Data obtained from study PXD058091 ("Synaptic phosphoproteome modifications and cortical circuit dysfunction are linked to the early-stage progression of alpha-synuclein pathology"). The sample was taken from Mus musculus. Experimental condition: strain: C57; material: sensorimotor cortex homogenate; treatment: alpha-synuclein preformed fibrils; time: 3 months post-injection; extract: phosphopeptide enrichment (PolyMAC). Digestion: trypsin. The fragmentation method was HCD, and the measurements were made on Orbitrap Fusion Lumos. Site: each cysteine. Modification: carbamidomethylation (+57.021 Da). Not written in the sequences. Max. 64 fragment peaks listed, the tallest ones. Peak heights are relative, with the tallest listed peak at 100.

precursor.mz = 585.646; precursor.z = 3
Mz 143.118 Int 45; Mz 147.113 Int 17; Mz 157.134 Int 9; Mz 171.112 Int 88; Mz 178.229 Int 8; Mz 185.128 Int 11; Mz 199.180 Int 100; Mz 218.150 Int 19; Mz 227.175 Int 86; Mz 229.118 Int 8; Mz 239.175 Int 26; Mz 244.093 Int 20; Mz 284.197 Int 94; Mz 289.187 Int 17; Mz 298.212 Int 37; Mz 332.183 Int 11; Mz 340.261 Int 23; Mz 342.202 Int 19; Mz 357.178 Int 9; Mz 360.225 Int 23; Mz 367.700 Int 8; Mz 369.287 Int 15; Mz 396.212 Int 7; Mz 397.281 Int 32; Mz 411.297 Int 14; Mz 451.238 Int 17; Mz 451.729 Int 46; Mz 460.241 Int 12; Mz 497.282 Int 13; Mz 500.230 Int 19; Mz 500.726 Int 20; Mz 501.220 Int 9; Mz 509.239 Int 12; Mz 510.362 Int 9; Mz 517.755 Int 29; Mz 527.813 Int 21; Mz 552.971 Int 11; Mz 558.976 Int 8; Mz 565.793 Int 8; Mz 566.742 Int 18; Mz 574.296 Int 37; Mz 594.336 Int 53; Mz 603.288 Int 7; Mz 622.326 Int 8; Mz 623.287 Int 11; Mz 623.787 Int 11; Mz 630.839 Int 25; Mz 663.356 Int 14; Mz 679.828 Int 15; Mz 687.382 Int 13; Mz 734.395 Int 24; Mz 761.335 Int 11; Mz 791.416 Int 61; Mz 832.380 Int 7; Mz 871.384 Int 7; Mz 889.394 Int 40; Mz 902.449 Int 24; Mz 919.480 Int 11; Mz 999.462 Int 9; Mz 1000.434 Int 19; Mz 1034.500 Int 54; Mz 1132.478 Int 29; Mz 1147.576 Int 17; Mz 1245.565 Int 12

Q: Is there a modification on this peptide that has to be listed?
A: Modified: yes (phosphorylation on S11).

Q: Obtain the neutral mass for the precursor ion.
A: The value is 1753.916 Da, the product of (m/z − 1.00728) and 3.

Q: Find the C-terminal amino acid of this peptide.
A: K = lysine.

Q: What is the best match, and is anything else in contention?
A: VALLLLDQGAS(+79.97)PHAAAK [0.99]

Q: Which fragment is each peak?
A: a(2) (143.118) | y(1) (147.113) | int AL-CO (157.134) | b(2) (171.112) | int AL (185.128) | int LL-CO (199.180) | y(2) (218.150) | int LL (227.175) | int LD (229.118) | int DQ (244.093) | b(3) (284.197) | y(3) (289.187) | int ALL (298.212) | y(7)-H3PO4^2 (332.183) | int LLL (340.261) | int LLD (342.202) | int LDQ (357.178) | y(4) (360.225) | y(8)-H3PO4^2 (367.700) | a(4) (369.287) | y(9)-H3PO4^2 (396.212) | b(4) (397.281) | int ALLL (411.297) | y(10)-H3PO4^2 (460.241) | y(5) (497.282) | y(10)-H2O^2 (500.230) | b(5) (510.362) | y(11)-H3PO4^2 (517.755) | y(11)^2 (566.742) | y(12)-H3PO4^2 (574.296) | y(6) (594.336) | y(12)^2 (623.287) | y(12)^2 iso1 (623.787) | y(13)-H3PO4^2 (630.839) | y(7)-H3PO4 (663.356) | y(13)^2 (679.828) | y(14)-H3PO4^2 (687.382) | y(8)-H3PO4 (734.395) | y(7) (761.335) | y(9)-H3PO4 (791.416) | y(8) (832.380) | y(9)-H2O (871.384) | y(9) (889.394) | y(10)-H3PO4 (919.480) | y(10)-NH3 (1000.434) | y(11)-H3PO4 (1034.500) | y(11) (1132.478) | y(12)-H3PO4 (1147.576) | y(12) (1245.565)

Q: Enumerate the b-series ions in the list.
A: b2, b3, b4 and b5.

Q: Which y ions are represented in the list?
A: y1, y2, y3, y4, y5, y6, y7, y8, y9, y11, y12 and y13.

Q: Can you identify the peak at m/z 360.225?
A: What appears at m/z 360.225 is y(4), namely the last 4 residues (AAAK), charge 1+.